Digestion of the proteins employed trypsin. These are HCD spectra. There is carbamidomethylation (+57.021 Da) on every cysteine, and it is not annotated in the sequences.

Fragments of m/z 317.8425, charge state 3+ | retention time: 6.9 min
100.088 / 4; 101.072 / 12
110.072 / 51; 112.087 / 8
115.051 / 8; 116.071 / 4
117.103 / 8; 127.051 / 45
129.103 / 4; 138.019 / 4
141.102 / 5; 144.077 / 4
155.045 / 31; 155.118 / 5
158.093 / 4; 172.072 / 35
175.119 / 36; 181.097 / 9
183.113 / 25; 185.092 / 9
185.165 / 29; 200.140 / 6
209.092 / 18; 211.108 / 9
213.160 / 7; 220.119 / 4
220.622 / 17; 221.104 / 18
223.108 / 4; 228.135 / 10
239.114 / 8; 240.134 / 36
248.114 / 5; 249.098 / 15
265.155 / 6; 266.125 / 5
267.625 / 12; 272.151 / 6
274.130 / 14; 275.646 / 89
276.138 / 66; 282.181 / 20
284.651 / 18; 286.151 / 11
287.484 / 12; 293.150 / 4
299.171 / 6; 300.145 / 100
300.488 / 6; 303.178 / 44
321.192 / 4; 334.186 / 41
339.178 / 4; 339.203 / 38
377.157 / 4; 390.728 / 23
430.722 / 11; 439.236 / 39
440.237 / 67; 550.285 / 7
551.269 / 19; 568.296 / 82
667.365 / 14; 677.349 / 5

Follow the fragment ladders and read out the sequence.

The neutral mass is 950.506 Da for the 3+ precursor at m/z 317.8425.

In the y series, reading runs from the C-terminus and begins at water plus a proton (19.018):
y1 175.119: +156.101 = R
y2 303.178: +128.059 = Q
y3 440.237: +137.059 = H
y4 568.296: +128.059 = Q
y5 667.365: +99.069 = V
From the last y ion to the intact peptide (MH+): 284.15 = possibly Q + R

Together the steps give <284.15>VQHQR, with each open stretch written as its mass.

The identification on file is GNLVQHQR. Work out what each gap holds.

The gap of 284.15 is GNL, calculated 284.148.
The whole peptide comes to 950.505 Da, against 950.506 measured.

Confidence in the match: 0.99
Ion assignments:
175.119,y(1)
303.178,y(2)
440.237,y(3)
220.622,y(3)^2+
568.296,y(4)
284.651,y(4)^2+
667.365,y(5)
334.186,y(5)^2+
390.728,y(6)^2+
172.072,b(2)
158.093,y(1)-17
286.151,y(2)-17
550.285,y(4)-18
551.269,y(4)-17
276.138,y(4)-17^2+
439.236,y(7)-17^2+
155.045,b(2)-17
144.077,a(2)
185.165,LV-28 internal
200.140,NL-28 internal
213.160,LV internal
228.135,NL internal
266.125,QH internal
101.072,imm. Q
110.072,imm. H
112.087,imm. R-17